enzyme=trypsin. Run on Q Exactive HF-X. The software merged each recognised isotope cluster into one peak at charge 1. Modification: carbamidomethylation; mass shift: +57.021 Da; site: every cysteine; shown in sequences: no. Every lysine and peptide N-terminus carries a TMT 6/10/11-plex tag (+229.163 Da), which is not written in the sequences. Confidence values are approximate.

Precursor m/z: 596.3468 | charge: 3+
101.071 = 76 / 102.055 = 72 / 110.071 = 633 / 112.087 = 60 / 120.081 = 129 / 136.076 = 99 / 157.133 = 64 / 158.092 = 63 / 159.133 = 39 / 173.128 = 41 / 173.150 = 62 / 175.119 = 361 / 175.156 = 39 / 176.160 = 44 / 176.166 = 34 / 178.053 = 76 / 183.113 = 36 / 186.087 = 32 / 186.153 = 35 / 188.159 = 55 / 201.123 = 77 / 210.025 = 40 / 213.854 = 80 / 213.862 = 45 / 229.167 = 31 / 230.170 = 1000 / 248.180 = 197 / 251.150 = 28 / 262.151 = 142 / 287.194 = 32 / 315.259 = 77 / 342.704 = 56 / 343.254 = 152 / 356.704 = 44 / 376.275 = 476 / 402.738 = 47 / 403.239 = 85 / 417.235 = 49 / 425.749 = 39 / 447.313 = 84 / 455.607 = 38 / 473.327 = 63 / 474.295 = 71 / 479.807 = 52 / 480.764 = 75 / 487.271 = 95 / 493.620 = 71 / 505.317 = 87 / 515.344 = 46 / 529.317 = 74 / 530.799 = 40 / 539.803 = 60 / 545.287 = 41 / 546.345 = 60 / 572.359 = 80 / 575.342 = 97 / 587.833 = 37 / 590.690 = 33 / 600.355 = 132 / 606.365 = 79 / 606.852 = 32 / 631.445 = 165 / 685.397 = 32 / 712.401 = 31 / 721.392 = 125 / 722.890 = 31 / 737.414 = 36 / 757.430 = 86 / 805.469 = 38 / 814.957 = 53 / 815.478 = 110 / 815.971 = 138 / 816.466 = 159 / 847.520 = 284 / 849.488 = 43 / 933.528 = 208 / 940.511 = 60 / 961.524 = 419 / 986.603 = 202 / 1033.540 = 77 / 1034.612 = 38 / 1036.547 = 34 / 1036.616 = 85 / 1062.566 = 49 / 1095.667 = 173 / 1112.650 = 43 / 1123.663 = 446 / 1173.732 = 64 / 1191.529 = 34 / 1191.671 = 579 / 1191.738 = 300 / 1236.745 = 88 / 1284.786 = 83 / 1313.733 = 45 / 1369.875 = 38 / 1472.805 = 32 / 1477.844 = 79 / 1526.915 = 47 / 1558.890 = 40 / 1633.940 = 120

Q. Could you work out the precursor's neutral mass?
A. Evaluating 3 × (m/z − 1.00728) gives 1786.019 Da.

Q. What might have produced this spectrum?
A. LMTHLDTDVKR
Chance of being right: 0.99

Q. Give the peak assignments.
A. {"110.071": "imm H", "112.087": "imm R-NH3", "158.092": "y1-NH3", "175.119": "y1", "230.170": "whole tag", "315.259": "a1", "343.254": "b1", "356.704": "b4^2", "474.295": "b2", "529.317": "y7-H2O^2", "572.359": "internal DVK", "575.342": "b3", "606.852": "y8^2", "631.445": "y3", "712.401": "b4", "722.890": "y10^2", "847.520": "y5", "940.511": "b6", "1313.733": "y9"}